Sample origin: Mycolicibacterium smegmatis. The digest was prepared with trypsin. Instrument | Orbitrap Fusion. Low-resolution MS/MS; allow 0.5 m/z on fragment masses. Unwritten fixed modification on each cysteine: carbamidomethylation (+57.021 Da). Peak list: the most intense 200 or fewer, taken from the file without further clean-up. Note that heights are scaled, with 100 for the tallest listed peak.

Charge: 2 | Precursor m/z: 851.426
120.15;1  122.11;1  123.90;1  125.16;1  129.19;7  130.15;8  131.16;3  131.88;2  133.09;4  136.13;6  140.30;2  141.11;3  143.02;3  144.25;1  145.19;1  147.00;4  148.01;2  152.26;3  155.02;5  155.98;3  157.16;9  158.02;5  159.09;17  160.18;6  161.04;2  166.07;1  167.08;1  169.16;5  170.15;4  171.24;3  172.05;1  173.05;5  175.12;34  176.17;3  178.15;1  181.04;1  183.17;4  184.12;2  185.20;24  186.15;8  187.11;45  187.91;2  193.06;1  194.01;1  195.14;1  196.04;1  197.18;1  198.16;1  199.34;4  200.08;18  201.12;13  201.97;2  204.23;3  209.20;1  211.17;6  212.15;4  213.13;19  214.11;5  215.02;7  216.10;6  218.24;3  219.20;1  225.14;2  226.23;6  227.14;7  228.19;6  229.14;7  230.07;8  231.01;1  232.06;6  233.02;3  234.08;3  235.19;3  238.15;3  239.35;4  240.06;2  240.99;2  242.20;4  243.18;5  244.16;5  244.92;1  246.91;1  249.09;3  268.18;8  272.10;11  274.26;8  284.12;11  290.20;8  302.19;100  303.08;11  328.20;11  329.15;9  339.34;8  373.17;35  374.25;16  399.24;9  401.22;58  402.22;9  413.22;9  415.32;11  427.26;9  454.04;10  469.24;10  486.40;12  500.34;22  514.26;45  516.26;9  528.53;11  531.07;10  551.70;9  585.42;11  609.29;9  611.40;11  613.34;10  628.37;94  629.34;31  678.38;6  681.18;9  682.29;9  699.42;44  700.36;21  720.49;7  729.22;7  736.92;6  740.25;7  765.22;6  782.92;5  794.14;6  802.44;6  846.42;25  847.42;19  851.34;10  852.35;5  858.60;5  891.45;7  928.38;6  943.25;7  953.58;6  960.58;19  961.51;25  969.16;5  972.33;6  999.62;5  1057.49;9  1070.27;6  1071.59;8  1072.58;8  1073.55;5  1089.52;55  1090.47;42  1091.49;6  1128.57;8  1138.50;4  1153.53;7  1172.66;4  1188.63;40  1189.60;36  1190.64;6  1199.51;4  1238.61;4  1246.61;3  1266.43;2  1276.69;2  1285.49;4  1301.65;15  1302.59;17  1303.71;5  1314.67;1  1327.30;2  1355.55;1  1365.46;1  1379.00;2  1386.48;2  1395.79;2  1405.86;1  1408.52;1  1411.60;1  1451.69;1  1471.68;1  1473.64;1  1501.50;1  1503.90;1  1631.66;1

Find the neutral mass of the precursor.
Mass (neutral) 1700.837 Da, computed as (m/z − 1.00728) × 2.

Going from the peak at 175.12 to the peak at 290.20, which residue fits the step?
The two peaks differ by 115.08; this matches aspartate (D), residue mass 115.03.

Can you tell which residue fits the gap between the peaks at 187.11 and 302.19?
gap=115.08; residue=aspartate (D); residue mass=115.03

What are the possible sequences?
DADVLVENFAPGALDR (firm, 99%)

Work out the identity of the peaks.
175.12: y1 +R, 290.20: y2 +D, 628.37: y6, 699.42: y7 +A, 846.42: y8 +F, 960.58: y9 +N, 1089.52: y10 +E, 1188.63: y11 +V, 1301.65: y12 +L, 187.11: b2 +DA, 302.19: b3 +D, 401.22: b4 +V, 514.26: b5 +L, 613.34: b6 +V, 157.16: y1-H2O, 272.10: y2-H2O, 611.40: y6-NH3, 1071.59: y10-H2O, 169.16: b2-H2O, 284.12: b3-H2O, 1057.49: b10-NH3, 1153.53: b11-H2O, 159.09: a2, 373.17: a4, 585.42: a6, 120.15: Imm-F, 402.22: b4+i, 629.34: y6+i, 700.36: y7+i, 1090.47: y10+i, 1189.60: y11+i

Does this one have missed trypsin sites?
There are none.